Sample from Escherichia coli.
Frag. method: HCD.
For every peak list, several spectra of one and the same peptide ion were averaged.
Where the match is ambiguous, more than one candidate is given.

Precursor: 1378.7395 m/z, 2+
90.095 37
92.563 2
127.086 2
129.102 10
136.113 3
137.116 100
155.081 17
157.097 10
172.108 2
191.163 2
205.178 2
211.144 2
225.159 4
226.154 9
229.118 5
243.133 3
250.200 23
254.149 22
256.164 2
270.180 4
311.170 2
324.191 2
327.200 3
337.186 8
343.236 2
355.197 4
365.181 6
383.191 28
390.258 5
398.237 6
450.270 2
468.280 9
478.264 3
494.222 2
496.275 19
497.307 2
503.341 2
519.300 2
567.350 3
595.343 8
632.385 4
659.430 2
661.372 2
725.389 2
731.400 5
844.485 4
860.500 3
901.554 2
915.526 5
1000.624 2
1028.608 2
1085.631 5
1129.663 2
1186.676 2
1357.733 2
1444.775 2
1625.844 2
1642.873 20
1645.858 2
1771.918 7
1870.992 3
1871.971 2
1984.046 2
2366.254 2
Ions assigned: {"129.102": "a2+", "157.097": "b2+", "270.180": "b3+"}
Candidate: GVLK(+0.98)PGVELVEPTSGN(+0.98)TGIALAYVAAAR(+0.98)
Match probability: 60%